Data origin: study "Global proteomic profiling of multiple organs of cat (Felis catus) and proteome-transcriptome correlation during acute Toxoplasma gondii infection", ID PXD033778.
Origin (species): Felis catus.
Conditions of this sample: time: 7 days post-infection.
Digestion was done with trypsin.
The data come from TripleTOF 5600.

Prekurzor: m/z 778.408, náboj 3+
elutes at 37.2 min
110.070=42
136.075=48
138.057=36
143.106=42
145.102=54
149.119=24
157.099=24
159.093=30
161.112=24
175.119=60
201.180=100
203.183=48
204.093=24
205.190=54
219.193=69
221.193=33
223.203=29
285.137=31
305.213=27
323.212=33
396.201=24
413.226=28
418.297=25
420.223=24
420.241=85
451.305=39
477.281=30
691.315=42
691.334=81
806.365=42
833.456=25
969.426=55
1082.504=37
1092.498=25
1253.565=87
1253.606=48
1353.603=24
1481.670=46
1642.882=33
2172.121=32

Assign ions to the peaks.
y1+ +R at 175.119, y3+ +HT at 413.226, y5+ +MF at 691.334, y6+ +D at 806.365, y7+ +Y at 969.426, y8+ +L at 1082.504, y10+ +GN at 1253.565, y12+ +EV at 1481.670, b1+ +(itraq8)-D at 420.241, b9+ at 1642.882, y3-NH3+ at 396.201, int VG at 157.099, int FH at 285.137, immonium H at 110.070, immonium Y at 136.075, whole tag at 305.213

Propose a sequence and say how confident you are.
(itraq8)-DK(itraq8)EVGNLYDMFHTR 0.99